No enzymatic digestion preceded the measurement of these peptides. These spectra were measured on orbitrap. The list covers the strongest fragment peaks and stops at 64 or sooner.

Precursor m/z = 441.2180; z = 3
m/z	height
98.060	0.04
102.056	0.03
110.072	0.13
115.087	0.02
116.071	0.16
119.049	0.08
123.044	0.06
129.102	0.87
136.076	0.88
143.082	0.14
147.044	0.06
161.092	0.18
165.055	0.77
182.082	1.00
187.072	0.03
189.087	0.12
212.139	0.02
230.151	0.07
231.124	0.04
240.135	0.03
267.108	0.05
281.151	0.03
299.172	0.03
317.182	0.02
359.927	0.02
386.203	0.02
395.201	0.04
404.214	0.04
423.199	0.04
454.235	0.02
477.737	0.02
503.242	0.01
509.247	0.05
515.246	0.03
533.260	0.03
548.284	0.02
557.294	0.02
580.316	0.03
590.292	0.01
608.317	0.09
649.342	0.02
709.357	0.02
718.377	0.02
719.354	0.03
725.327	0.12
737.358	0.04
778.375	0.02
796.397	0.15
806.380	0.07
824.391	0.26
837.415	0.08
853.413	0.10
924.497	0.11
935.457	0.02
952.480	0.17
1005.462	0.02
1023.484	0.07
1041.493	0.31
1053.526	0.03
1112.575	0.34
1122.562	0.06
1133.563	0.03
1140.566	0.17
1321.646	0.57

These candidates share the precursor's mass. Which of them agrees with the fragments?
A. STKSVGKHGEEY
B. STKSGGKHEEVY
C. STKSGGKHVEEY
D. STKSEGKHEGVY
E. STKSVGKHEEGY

Choice D, STKSEGKHEGVY. Matched b and y fragment ions: 8 for A, 11 for B, 9 for C, 13 for D and 8 for E.

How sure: 99%
What each peak is:
102.056 imm E
110.072 imm H
136.076 imm Y
161.092 a2
182.082 y1
187.072 int EG
189.087 b2
212.139 int TK-H2O
230.151 int TK
267.108 int HE
281.151 y2
299.172 b3-H2O
317.182 b3
386.203 b4-H2O
395.201 y7^2+
404.214 b4
423.199 int HEGV
503.242 y9^2+
515.246 b5-H2O
533.260 b5
718.377 b7
837.415 b8-H2O
1005.462 y9
1023.484 b10-H2O
1041.493 b10
1112.575 a11
1122.562 b11-H2O
1133.563 y10
1140.566 b11
1321.646 precursor